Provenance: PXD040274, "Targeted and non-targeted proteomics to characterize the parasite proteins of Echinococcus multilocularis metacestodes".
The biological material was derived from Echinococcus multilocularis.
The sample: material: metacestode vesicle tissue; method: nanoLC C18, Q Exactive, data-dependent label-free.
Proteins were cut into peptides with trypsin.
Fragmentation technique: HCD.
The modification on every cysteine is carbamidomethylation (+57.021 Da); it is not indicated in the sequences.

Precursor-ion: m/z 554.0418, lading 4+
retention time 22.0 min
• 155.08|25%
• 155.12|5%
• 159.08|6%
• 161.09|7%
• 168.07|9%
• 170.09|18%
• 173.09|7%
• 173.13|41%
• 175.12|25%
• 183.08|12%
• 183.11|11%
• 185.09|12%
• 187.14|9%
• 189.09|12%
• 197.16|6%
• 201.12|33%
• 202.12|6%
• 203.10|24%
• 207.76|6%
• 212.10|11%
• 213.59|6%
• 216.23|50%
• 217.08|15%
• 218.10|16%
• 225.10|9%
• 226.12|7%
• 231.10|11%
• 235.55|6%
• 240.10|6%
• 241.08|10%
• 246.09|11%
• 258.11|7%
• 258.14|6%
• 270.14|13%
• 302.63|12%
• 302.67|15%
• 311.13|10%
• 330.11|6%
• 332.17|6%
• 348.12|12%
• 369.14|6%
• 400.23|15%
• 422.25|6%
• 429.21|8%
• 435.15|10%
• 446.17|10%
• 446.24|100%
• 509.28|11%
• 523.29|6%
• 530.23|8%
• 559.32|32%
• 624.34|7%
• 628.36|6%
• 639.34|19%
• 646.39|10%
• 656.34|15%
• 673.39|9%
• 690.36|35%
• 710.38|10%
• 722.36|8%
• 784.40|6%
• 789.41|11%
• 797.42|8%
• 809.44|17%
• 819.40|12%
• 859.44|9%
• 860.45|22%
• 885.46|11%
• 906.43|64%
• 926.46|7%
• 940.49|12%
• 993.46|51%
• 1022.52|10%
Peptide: RPPASFQTHPNIDKTTFQK
P(correct): 90%
Calculated mass: 2212.1389 Da; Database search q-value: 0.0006; Protein match: Coatomer subunit delta (EmuJ_000345100, A0A068XZU5); Organism: Echinococcus multilocularis; Stretches of unproven order: R1-A4, P10-K14, T16-K19
Matched peaks:
| m/z | ion |
|---|---|
| 258.14 | y(2)-NH3 |
| 422.25 | b(4) |
| 509.28 | b(5) |
| 523.29 | y(4) |
| 624.34 | y(5) |
| 656.34 | b(6) |
| 722.36 | b(13)-H2O++ |
| 784.40 | b(7) |
| 885.46 | b(8) |
| 1022.52 | b(9) |
Looks chimeric with: ISSEMIPSSR, charge 2, m/z 553.78; its peaks: y(1) 175.12, b(2) 201.12, y(4) 446.24, y(5) 559.32, y(6) 690.36, y(7) 819.40, y(8) 906.43, y(9) 993.46